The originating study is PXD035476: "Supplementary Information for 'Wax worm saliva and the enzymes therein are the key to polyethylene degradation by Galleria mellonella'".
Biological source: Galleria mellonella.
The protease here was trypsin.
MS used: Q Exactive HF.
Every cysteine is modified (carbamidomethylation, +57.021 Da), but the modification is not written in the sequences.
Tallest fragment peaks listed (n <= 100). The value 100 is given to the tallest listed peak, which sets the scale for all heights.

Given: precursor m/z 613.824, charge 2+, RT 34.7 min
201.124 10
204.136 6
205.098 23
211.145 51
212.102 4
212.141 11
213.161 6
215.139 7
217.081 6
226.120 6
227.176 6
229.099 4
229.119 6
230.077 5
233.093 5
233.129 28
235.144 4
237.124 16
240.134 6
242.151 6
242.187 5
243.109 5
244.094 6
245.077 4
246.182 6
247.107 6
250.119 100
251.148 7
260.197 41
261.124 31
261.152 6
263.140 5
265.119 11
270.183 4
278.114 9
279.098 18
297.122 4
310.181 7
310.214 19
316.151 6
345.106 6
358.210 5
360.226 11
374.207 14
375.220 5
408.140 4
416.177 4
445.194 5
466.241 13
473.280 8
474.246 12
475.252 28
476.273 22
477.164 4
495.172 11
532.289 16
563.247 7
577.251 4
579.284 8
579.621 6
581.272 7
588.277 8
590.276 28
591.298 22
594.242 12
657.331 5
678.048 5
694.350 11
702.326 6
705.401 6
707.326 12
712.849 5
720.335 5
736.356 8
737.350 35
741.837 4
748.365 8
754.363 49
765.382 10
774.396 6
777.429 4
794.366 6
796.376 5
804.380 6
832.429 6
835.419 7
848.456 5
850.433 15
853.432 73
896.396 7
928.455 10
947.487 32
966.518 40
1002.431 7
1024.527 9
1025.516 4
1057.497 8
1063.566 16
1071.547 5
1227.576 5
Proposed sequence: YPIVYDTDLK (confidence 99%)
Formula: C58H87N11O18
Monoisotopic mass: 1225.6231 Da
Bonds covered: 8 of 9
Neutral mass: 1225.633 Da
Order not fixed by the main ion series: L9-K10
Fragment assignments: a(2) 233.13; y(2)-H2O 242.19; y(2) 260.20; b(2) 261.12; int PIV 310.21; b(3) 374.21; y(3) 375.22; int DTDL 445.19; b(4) 473.28; y(8)-NH3 2+ 475.25; y(4) 476.27; int YDTD 495.17; y(9) 2+ 532.29; y(5) 591.30; y(6)-H2O 736.36; y(6) 754.36; y(7)-H2O 835.42; y(7) 853.43; y(8) 966.52; y(9) 1063.57